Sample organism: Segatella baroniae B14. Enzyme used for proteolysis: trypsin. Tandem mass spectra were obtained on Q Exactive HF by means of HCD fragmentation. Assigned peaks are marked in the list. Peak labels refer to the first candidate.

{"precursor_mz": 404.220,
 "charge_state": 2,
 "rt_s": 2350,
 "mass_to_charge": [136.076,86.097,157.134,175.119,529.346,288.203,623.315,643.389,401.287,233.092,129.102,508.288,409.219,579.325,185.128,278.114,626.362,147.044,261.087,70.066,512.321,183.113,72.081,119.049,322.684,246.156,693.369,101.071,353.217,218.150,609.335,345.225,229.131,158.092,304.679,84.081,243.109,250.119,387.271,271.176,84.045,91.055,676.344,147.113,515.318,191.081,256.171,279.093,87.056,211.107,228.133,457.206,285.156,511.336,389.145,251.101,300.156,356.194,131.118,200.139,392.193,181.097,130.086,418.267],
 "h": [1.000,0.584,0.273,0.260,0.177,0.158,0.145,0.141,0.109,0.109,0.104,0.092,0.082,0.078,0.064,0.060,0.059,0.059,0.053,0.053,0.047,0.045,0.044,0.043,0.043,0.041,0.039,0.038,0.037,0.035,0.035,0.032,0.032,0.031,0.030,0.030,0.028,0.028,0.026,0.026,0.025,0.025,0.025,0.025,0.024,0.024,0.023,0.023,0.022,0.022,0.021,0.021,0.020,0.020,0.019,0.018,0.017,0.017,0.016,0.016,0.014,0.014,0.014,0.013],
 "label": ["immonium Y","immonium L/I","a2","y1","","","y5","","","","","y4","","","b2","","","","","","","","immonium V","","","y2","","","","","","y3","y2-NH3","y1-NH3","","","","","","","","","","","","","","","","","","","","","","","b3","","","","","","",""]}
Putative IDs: {"ALDYVAR": 0.99}
Theoretical neutral mass: 806.4287 Da | Bond coverage: 5 of 6 | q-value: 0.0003 | Measured neutral mass: 806.425 Da | Residues the ladder does not order: A1-L2